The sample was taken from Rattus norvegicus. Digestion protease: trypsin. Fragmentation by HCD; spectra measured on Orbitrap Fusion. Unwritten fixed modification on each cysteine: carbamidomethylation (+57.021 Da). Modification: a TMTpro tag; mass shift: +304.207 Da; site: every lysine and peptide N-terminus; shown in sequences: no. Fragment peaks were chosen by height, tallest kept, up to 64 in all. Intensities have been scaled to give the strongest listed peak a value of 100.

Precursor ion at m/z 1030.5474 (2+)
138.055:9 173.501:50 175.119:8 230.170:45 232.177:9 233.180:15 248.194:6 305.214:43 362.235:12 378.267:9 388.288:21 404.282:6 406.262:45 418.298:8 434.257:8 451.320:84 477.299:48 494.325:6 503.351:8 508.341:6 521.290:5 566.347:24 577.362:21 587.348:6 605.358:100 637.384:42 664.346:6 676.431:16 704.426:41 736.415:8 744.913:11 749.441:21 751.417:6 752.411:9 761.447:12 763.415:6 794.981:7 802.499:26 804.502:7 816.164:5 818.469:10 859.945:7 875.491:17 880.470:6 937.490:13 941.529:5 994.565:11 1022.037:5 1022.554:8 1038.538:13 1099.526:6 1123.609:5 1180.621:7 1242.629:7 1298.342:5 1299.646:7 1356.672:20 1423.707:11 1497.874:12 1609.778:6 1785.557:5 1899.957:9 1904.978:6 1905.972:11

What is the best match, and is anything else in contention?
* TAQVGGGFTGQDADK | near certain, 99%

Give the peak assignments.
cleaved tag: 305.214
a1: 378.267
b1: 406.262
y1: 451.320
b2: 477.299
y2: 566.347
a3: 577.362
b3-H2O: 587.348
b3: 605.358
y3: 637.384
a4: 676.431
b4: 704.426
y4: 752.411
b5: 761.447
b6: 818.469
b7: 875.491
y5: 880.470
y6: 937.490
a8: 994.565
prec-NH3²⁺: 1022.037
b8: 1022.554
y7: 1038.538
b9: 1123.609
b10: 1180.621
y9: 1242.629
y10: 1299.646
y11: 1356.672
b12: 1423.707
b14: 1609.778